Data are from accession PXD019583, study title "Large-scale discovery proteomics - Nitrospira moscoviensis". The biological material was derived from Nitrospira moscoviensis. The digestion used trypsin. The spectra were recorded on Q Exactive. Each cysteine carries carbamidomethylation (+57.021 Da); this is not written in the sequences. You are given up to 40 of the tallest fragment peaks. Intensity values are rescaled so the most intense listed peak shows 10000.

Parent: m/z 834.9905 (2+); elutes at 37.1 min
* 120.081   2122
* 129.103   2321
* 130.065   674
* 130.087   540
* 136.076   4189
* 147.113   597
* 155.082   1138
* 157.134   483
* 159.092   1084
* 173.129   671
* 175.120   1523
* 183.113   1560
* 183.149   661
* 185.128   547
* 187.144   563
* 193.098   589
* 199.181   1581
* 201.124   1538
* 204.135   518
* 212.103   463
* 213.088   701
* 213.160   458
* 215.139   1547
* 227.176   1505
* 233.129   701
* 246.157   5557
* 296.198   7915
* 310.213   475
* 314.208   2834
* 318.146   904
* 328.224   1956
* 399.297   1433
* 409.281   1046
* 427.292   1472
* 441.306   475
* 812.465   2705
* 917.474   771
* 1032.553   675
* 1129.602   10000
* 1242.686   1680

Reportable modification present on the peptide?
Negative.

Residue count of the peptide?
Peptide length = 16 residues.

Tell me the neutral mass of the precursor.
From (m/z − 1.00728) × 2 we get 1667.966 Da.

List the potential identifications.
#1 VTLILPGYPGLLADAR 0.99

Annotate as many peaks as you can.
y11	1129.602
b3-H2O	296.198
y2	246.157
Y immonium	136.076
b3	314.208
y8	812.465
int TLI	328.224
y12	1242.686
int LI-CO	199.181
b2-H2O	183.113
int TL	215.139
b2	201.124
y1	175.120
int LI	227.176
b4	427.292
a4	399.297
int PG	155.082
b4-H2O	409.281
int PGY	318.146
y10	1032.553
a2	173.129
int TL-CO	187.144
int LA	185.128
int LA-CO	157.134
int TLIL	441.306
int TLI-H2O	310.213

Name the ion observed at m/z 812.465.
That peak, m/z 812.465, is y8: the last 8 residues (PGLLADAR), charge 1+.

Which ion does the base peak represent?
The identity of the m/z 1129.602 peak is y11: the last 11 residues (PGYPGLLADAR), charge 1+.